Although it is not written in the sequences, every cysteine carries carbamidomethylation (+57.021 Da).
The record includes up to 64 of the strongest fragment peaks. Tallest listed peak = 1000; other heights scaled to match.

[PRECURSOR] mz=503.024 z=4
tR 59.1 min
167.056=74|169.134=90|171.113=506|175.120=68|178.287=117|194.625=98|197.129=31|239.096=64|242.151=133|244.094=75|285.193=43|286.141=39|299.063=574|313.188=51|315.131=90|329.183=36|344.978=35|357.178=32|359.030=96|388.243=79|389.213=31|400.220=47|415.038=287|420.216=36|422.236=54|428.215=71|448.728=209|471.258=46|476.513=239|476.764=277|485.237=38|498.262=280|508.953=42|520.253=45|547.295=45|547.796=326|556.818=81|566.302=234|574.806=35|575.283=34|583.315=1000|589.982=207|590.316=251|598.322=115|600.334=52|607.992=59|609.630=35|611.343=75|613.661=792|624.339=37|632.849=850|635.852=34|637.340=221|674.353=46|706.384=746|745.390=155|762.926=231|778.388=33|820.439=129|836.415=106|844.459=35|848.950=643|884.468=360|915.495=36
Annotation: 175.120 is y1 +R; 388.243 is y3 +GR; 194.625 is y3++; 420.216 is y7++; 448.728 is y8++ +G; 498.262 is y9++ +V; 547.796 is y10++ +V; 583.315 is y11++ +A; 389.213 is y11+++; 632.849 is y12++ +V; 422.236 is y12+++; 706.384 is y13++ +F; 471.258 is y13+++; 762.926 is y14++ +L; 508.953 is y14+++; 820.439 is y15++ +D; 547.295 is y15+++; 848.950 is y16++ +G; 566.302 is y16+++; 884.468 is y17++ +A; 589.982 is y17+++; 613.661 is y18+++ +A; 637.340 is y19+++ +A; 171.113 is b2 +VA; 242.151 is b3 +A; 313.188 is b4 +A; 485.237 is b6 +GD; 598.322 is b7 +L; 745.390 is b8 +F; 844.459 is b9 +V; 915.495 is b10 +A; 574.806 is y11-NH3++; 624.339 is y12-NH3++; 285.193 is a4; 244.094 is internal AGD; 286.141 is internal GDL; 315.131 is internal QAD; 357.178 is internal AGDL; 590.316 is y17+++ 13C
Putative IDs:
1. VAAAGDLFVAVVGHQADGRR 0.99
Modified residues: none | Calculated monoisotopic mass: 2008.0603 Da | Matched intensity: 76% | Bonds covered: 15 of 19 | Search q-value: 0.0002 | From protein: UDP-N-acetylmuramoyl-L-alanyl-D-glutamate--2,6-diaminopimelate ligase (murE, Q8X9Z2) | Protein's organism: Escherichia coli | Residues the ladder does not order: H14-D17, G18-R19

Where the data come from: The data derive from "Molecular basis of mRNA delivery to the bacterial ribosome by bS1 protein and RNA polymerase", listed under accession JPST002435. Sample species: Escherichia coli. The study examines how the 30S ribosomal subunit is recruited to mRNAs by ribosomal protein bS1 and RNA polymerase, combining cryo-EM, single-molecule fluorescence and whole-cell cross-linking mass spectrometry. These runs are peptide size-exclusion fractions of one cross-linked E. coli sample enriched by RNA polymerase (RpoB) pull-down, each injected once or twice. The sample: fraction: peptide SEC fraction 9. Cleaved with trypsin. For these measurements the instrument was Orbitrap Fusion Lumos and fragmentation was done by HCD.